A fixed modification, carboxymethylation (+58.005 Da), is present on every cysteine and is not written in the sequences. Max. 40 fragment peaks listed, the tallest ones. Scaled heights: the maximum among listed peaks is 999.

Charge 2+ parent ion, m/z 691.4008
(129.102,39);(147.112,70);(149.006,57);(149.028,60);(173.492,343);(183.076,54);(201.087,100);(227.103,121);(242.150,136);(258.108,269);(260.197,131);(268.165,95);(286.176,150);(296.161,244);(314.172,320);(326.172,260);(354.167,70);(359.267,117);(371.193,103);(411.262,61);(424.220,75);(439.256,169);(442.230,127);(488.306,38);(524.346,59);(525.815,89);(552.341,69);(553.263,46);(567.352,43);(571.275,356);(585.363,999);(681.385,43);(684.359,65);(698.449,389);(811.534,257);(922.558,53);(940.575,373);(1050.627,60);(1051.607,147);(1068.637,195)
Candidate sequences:
1. (fo)-ATLQEILPEVLK (0.85)
Modified residues: formylation on the N-terminus | Molecular formula: C63H108N14O20 | Calculated mass: 1380.7864 Da | Explained intensity: 87% | Backbone bonds with an ion: 10 of 11 | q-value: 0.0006 | Source protein: Myb-binding protein 1A (MYBBP1A, Q9BQG0) | Protein positions: 191-202 | Observed mass: 1380.787 Da | Order taken from the database: A1-T2
Peak labels:
(129.102,39) <y1-H2O>;(147.112,70) <y1>;(149.006,57) <none>;(149.028,60) <none>;(173.492,343) <none>;(183.076,54) <b2-H2O>;(201.087,100) <b2>;(227.103,121) <internal PE>;(242.150,136) <internal LQ>;(258.108,269) <internal QE>;(260.197,131) <y2>;(268.165,95) <none>;(286.176,150) <a3>;(296.161,244) <b3-H2O>;(314.172,320) <b3>;(326.172,260) <internal PEV>;(354.167,70) <none>;(359.267,117) <y3>;(371.193,103) <internal LQE>;(411.262,61) <none>;(424.220,75) <b4-H2O>;(439.256,169) <internal LPEV>;(442.230,127) <b4>;(488.306,38) <y4>;(524.346,59) <none>;(525.815,89) <y9-H2O^2>;(552.341,69) <none>;(553.263,46) <b5-H2O>;(567.352,43) <y5-H2O>;(571.275,356) <b5>;(585.363,999) <y5>;(681.385,43) <none>;(684.359,65) <b6>;(698.449,389) <y6>;(811.534,257) <y7>;(922.558,53) <y8-H2O>;(940.575,373) <y8>;(1050.627,60) <y9-H2O>;(1051.607,147) <y9-NH3>;(1068.637,195) <y9>

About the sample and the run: The sample was taken from Homo sapiens. The sample: material: immortalized podocytes, streptavidin pulldown. The digesting enzyme was trypsin. The peptides were measured on Orbitrap Fusion.